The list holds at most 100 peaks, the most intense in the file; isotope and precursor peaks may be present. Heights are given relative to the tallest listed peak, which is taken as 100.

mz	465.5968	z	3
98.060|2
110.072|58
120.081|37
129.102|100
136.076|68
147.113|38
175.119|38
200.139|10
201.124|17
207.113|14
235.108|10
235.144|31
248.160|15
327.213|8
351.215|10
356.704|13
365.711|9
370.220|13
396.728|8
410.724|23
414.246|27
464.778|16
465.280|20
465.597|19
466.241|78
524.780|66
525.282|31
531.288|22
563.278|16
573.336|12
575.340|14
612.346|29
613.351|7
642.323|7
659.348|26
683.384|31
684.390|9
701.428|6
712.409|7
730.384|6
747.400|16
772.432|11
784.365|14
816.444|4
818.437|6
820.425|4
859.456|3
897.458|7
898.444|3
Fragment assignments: 147.113 y1, 248.160 y2, 575.340 y5, 356.704 y6 2+, 370.220 b4, 612.346 b6, 683.384 b7, 410.724 b8 2+, 524.780 b10 2+, 129.102 y1-H2O, 465.597 prec 3+, 110.072 immonium H, 525.282 b10 2+ isotope, 613.351 b6 isotope, 684.390 b7 isotope
Putative peptide: RAAALEAHLDVTK [99%]
Elemental formula: C60H103N19O19 | Calculated monoisotopic mass: 1393.7678 Da | Error: +0.6 ppm | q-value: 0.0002 | From protein: Nuclear speckle splicing regulatory protein 1 (Nsrp1, Q5NCR9) | Location: 163-175 | Precursor neutral mass: 1393.769 Da | Residues whose order the peaks leave open: R1-A4, L5-E6, L9-D10

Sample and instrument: The sample originates from Mus musculus. Sample conditions: material: nuclear extract; extract: GFP-trap immunoprecipitate. Digestion was done with trypsin. The mass spectrometer used was Q Exactive HF-X, with HCD as the fragmentation method.